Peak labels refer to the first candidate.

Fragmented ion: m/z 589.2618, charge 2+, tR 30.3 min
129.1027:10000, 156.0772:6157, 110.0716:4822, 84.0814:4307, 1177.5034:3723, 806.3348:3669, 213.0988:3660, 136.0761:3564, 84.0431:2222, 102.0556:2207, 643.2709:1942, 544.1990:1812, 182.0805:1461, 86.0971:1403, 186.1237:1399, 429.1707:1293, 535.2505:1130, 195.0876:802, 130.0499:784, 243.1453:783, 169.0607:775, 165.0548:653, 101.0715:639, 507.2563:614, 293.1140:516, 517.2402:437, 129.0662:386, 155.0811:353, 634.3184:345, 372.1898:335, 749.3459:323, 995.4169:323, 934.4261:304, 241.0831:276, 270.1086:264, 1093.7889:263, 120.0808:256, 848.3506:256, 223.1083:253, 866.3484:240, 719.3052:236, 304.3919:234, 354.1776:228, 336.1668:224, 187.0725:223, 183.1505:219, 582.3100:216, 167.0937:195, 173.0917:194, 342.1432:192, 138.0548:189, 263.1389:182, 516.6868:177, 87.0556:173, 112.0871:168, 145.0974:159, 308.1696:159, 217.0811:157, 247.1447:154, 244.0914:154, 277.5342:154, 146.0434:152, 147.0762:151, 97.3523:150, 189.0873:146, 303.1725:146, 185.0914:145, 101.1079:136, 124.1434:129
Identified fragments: 156.08 = y1; 213.10 = y2; 342.14 = y3; 429.17 = y4; 544.20 = y5; 643.27 = y6; 806.33 = y7; 934.43 = y8; 130.05 = b1; 187.07 = b2; 244.09 = b3; 372.19 = b4; 535.25 = b5; 634.32 = b6; 749.35 = b7; 195.09 = y2-18; 169.06 = b2-18; 354.18 = b4-18; 517.24 = b5-18; 102.06 = a1; 507.26 = a5; 186.12 = GK internal; 189.09 = SE-28 internal; 217.08 = SE internal; 243.15 = GGK internal; 263.14 = YV internal; 84.04 = imm(E-18); 84.08 = imm(K-17); 101.11 = imm(K); 110.07 = imm(H); 136.08 = imm(Y)
First choice: [Acetyl]-SGGKYVDSEGH
Estimated probability: 99%
Alternative assignments: none close
Elemental formula: C49H72N14O20 | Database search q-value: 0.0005 | Observed mass: 1176.509 Da | Order taken from the database: none

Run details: Organism of origin: Homo sapiens. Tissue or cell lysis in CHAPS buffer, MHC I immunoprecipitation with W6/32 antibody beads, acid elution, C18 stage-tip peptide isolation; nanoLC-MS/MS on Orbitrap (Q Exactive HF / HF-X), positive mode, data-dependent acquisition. The sample: extract: MHC class I immunoprecipitated peptides. No protease step here; the peptides were measured undigested.